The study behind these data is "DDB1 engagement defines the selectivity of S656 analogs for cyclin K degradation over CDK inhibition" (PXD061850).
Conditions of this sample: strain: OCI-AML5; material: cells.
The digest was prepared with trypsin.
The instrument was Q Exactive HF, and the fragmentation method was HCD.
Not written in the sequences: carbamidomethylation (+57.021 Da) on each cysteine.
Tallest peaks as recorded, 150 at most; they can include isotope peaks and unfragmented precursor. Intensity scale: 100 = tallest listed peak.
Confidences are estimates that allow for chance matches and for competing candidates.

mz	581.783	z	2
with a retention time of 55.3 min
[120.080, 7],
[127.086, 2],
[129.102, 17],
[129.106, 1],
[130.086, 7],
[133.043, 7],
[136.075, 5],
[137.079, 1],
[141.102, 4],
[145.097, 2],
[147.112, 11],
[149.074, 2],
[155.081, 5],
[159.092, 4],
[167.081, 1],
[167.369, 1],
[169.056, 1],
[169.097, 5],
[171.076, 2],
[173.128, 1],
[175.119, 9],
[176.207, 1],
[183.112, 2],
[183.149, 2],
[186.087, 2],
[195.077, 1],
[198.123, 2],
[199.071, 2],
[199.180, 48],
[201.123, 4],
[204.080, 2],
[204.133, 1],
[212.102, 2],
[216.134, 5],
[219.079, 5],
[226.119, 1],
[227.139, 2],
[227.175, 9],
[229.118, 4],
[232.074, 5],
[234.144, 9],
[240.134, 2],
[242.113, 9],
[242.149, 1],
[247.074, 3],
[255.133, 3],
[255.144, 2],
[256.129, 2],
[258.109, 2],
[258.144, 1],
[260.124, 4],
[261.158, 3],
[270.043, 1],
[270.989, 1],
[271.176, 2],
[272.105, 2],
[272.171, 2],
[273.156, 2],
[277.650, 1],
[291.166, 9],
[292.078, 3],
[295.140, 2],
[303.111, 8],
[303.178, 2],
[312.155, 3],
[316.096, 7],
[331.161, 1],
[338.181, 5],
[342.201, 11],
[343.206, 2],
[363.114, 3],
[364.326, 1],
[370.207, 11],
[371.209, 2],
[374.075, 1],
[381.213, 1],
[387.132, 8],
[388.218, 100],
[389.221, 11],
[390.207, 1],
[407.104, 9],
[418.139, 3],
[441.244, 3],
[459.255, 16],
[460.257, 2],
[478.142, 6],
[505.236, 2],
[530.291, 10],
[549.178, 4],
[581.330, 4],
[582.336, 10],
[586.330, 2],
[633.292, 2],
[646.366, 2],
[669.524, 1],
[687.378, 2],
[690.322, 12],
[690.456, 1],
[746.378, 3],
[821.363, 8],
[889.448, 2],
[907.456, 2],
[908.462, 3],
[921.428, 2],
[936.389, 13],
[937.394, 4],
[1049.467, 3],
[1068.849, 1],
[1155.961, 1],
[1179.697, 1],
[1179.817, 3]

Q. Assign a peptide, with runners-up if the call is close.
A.
1) ILDMCAAPGSK 99%

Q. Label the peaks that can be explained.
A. 147.112 (y(1) +K), 234.144 (y(2) +S), 291.166 (y(3) +G), 388.218 (y(4) +P), 459.255 (y(5) +A), 530.291 (y(6) +A), 690.322 (y(7) +C), 821.363 (y(8) +M), 936.389 (y(9) +D), 1049.467 (y(10) +L), 227.175 (b(2) +IL), 342.201 (b(3) +D), 129.102 (y(1)-H2O), 130.086 (y(1)-NH3), 216.134 (y(2)-H2O), 273.156 (y(3)-H2O), 370.207 (y(4)-H2O), 441.244 (y(5)-H2O), 199.180 (a(2)), 127.086 (int PG-CO), 141.102 (int AP-CO), 155.081 (int PG), 169.097 (int AP), 201.123 (int LD-CO), 204.080 (int CA-CO), 219.079 (int DM-CO), 226.119 (int APG), 229.118 (int LD), 232.074 (int CA), 240.134 (int AAP), 242.113 (int PGS), 247.074 (int DM), 292.078 (int MC), 303.111 (int CAA), 363.114 (int MCA), 407.104 (int DMC), 478.142 (int DMCA), 133.043 (imm(C(cam))), 343.206 (b(3) iso1), 371.209 (y(4)-H2O iso1), 389.221 (y(4) iso1), 460.257 (y(5) iso1), 937.394 (y(9) iso1)

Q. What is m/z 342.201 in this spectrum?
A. The signal at m/z 342.201 corresponds to b(3), namely the first 3 residues (ILD), charge 1+.